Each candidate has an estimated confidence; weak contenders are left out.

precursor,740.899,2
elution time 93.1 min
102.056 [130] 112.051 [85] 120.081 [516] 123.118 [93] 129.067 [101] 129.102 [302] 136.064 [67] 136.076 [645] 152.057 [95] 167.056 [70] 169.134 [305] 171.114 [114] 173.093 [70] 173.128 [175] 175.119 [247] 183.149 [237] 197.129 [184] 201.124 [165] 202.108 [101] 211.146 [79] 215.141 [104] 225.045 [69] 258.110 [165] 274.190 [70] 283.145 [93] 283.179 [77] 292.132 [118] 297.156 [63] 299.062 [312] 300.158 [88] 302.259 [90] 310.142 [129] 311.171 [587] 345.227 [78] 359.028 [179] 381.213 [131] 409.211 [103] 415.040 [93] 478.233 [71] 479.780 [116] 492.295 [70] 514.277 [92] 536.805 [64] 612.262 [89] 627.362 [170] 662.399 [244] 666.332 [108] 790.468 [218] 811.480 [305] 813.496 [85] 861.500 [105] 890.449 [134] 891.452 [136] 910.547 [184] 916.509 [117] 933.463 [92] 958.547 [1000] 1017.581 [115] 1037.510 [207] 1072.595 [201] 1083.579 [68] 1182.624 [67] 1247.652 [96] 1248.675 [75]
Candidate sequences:
1. (pyro)-QTPVNPAQGLFGLR - 99%
Chemical formula: C67H105N19O19
Monoisotopic mass: 1479.7834 Da
Backbone bonds with an ion: 9 of 13
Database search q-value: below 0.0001
Source protein: ABC1 atypical kinase-like domain-containing protein (Esi_0061_0033, D8LQX6)
Residues: 607-620
Taxon: Ectocarpus siliculosus
Neutral mass: 1479.783 Da
Order not fixed by the main ion series: Q1-P3, G9-L10, G12-L13
Assigned peaks: {"imm F": 120.081, "y(1)": 175.119, "b(3)-H2O": 292.132, "int. PAQ": 297.156, "b(3)": 310.142, "int. PVN": 311.171, "y(3)": 345.227, "a(4)": 381.213, "b(4)": 409.211, "y(9)++": 479.780, "y(4)": 492.295, "y(10)++": 536.805, "y(6)": 662.399, "y(7)": 790.468, "y(8)": 861.500, "y(9)": 958.547, "y(10)": 1072.595}

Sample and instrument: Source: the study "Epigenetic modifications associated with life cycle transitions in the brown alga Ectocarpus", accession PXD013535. Organism of origin: Ectocarpus siliculosus. Sample details: strain: Ec32; material: histones from isolated nuclei; extract: acid-extracted histones, SDS-PAGE gel band, protease digest. Protein cleavage by trypsin. Instrument: Q Exactive HF-X; fragmentation: HCD.